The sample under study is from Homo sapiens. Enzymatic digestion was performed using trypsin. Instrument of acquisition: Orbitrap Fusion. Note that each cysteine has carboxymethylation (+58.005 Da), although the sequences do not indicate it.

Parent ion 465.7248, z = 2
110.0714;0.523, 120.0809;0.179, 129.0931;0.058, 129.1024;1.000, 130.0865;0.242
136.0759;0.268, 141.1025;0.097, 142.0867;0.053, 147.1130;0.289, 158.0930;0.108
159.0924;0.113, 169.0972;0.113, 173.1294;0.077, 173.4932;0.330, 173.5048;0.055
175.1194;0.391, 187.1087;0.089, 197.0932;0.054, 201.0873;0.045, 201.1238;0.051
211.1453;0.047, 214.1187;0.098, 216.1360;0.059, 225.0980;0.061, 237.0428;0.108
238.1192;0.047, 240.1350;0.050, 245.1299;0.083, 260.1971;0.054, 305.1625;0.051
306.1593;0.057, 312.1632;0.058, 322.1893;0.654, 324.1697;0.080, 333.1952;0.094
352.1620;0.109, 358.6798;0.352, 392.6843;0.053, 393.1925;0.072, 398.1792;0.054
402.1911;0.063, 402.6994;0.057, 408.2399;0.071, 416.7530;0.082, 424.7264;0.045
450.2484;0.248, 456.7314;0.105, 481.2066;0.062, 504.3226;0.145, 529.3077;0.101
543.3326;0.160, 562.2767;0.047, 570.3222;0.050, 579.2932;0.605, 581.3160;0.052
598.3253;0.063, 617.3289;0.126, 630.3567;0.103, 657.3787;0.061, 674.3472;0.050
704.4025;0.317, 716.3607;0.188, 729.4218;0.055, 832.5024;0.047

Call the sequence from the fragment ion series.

Precursor (2+) at m/z 465.7248: neutral mass 929.435 Da.

The y ions, taken from the C-terminus, build up from water plus a proton (19.018):
y1 175.1194: +156.1016 = R
y2 322.1893: +147.0699 = F
y3 450.2484: +128.0591 = Q
y4 579.2932: +129.0448 = E
y5 716.3607: +137.0675 = H
Last y -> MH+ (whole peptide): 214.08 = a gap consistent with D + V

The b ladder begins at 1.007 (a proton) and is read from the N-terminus:
b(n) 352.1620: +351.1547 = an unread stretch
b(n) 481.2066: +129.0446 = E
(MH+ - H2O) less the final b ion: 431.23 = an unread stretch

Combined: [gap 214.08]HEQFR. These steps give only the mass of each gap.

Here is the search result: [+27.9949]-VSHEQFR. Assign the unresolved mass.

[+27.9949]-VS weighs 214.095, for the gap of 214.08.
Whole peptide: calculated 929.436 Da, measured 929.435.

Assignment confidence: 85%
Annotated peaks:
m/z 175.1194: y1 +R
m/z 322.1893: y2 +F
m/z 450.2484: y3 +Q
m/z 579.2932: y4 +E
m/z 716.3607: y5 +H
m/z 358.6798: y5++
m/z 402.1911: y6++ +S
m/z 352.1620: b3 +[+27.9949]-VSH
m/z 481.2066: b4 +E
m/z 158.0930: y1-NH3
m/z 305.1625: y2-NH3
m/z 393.1925: y6-H2O++
m/z 197.0932: b2-H2O
m/z 187.1087: a2
m/z 324.1697: a3
m/z 225.0980: internal SH
m/z 110.0714: imm. H
m/z 120.0809: imm. F